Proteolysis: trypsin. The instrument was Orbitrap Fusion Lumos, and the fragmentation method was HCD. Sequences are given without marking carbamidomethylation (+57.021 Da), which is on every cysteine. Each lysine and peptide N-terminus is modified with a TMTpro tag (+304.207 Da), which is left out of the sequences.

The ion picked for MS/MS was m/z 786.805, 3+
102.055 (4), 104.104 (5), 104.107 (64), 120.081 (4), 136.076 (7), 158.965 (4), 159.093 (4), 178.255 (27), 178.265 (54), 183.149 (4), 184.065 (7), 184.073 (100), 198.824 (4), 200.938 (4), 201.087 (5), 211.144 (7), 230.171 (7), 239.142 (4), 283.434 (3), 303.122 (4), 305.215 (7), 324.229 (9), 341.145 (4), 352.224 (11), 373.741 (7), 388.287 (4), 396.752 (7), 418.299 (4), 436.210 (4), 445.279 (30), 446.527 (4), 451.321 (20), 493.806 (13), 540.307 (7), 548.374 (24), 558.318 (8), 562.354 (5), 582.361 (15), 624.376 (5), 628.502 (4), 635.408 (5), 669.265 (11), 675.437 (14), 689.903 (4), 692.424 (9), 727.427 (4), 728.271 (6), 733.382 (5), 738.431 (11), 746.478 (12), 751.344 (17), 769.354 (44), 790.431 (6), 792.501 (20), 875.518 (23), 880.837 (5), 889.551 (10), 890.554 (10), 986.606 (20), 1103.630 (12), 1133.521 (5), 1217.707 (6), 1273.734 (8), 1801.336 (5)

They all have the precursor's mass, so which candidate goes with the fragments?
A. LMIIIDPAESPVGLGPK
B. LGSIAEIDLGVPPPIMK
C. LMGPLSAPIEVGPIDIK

Option B, LGSIAEIDLGVPPPIMK. Matched fragment ions of the b and y series: 3 for A, 15 for B and 5 for C.

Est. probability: 99%
Marked peaks:
- 102.055: Imm-E
- 305.215: whole tag
- 396.752: y4++
- 418.299: b1
- 445.279: y5++
- 451.321: y1
- 493.806: y6++
- 562.354: b3
- 582.361: y2
- 675.437: b4
- 746.478: b5
- 792.501: y4
- 875.518: b6
- 889.551: y5
- 890.554: y5 M+1
- 986.606: y6
- 1103.630: b8
- 1273.734: b10